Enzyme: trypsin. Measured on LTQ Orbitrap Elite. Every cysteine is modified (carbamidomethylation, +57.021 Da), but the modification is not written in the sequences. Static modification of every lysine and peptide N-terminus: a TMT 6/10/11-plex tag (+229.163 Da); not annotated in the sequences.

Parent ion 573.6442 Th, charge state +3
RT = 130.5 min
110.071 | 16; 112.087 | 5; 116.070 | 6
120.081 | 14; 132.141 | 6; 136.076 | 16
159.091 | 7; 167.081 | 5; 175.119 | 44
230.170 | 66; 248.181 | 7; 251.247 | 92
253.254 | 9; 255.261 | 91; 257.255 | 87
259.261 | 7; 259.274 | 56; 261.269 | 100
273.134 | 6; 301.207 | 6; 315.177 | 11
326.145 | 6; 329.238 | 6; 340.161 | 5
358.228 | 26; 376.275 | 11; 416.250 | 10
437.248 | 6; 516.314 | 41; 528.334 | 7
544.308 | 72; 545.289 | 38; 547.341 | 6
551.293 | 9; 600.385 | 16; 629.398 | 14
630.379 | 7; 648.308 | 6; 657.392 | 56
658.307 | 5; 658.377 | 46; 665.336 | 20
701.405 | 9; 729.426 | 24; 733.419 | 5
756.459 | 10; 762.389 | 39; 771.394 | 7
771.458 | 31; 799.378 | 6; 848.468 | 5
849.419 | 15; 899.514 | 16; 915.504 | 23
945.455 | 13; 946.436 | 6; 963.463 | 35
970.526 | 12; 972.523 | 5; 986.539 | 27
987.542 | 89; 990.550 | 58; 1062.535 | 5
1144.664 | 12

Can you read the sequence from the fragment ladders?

The precursor's neutral mass is 1717.911 Da, given m/z 573.6442 and charge 3+.

Reading from the C-terminal end, the y series starts at water plus a proton (19.018):
y1 175.119: +156.101 = R
y3 437.248: +262.129 = maybe V + Y; order not shown
y4 551.293: +114.045 = N
y5 665.336: +114.043 = N
y6 762.389: +97.053 = P
y7 849.419: +87.030 = S
y8 963.463: +114.044 = N
y9 1062.535: +99.072 = V
Step from the last y ion to MH+: 656.38 = a stretch of undetermined residues

Take a proton (1.007) as the start and read the b series from the N-terminus:
b1 301.207: +300.200 = A with the terminal +229.16
b2 358.228: +57.021 = G
b3 544.308: +186.080 = W
b4 657.392: +113.084 = L/I
b5 756.459: +99.067 = V

That gives AGWLVNSPNN<gap 262.129>R; these steps do not settle the rest. Read L as L or I.

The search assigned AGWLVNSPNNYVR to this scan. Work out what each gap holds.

YV accounts for the 262.129 gap (calc. 262.132).
The peptide's calculated mass is 1717.910 Da.

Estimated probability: 99%
Ion assignments:
112.087  imm R-NH3
136.076  imm Y
159.091  imm W
175.119  y1
230.170  whole tag
301.207  b1
326.145  internal PNN
358.228  b2
437.248  y3
516.314  a3
544.308  b3
551.293  y4
629.398  a4
648.308  y5-NH3
657.392  b4
665.336  y5
756.459  b5
762.389  y6
849.419  y7
945.455  y8-H2O
946.436  y8-NH3
963.463  y8
1062.535  y9